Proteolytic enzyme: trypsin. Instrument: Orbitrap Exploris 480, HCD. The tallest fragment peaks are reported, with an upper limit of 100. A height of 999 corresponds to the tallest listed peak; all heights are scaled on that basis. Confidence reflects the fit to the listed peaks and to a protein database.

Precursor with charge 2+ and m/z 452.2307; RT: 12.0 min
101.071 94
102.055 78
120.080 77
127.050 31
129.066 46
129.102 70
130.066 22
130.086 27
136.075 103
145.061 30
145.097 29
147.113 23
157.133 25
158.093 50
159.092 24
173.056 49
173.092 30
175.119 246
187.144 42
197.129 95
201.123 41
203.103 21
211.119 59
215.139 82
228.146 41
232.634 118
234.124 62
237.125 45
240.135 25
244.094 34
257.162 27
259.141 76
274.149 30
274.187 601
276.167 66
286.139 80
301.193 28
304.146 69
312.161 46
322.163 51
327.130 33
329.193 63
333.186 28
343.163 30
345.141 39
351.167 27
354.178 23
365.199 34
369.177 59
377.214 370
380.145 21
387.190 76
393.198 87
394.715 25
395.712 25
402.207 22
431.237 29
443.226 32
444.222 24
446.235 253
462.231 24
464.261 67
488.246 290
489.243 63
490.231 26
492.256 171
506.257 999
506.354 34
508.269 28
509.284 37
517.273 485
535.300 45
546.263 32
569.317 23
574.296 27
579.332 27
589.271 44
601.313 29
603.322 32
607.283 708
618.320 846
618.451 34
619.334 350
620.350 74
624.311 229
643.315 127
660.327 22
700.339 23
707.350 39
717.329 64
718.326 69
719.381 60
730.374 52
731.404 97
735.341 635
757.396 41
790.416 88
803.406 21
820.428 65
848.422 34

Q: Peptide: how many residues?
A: Residues: 9.

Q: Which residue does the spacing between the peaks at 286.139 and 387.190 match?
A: Observed difference: 101.051. Matching residue: threonine (T). Residue mass: 101.048.

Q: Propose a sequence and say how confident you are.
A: GDITAGDVR
ID confidence: very strong, 99%

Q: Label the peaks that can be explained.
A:
618.32: y6
274.19: y2
517.27: y5
446.24: y4
175.12: y1
731.40: y7
286.14: b3
259.14: y5(2+)
387.19: b4
369.18: b4-18
158.09: y1-17
173.06: b2
345.14: int TAGD
244.09: int AGD
443.23: prec-18(2+)
343.16: int AGDV
145.06: a2
257.16: y2-17
Likely co-fragmented peptide: ARTYDQIETTR [z=3] - b2 228.15, y2 276.17, b3 329.19, y3 377.21, b4 492.26, y4 506.26, b5 607.28, b6 735.34, b7 848.42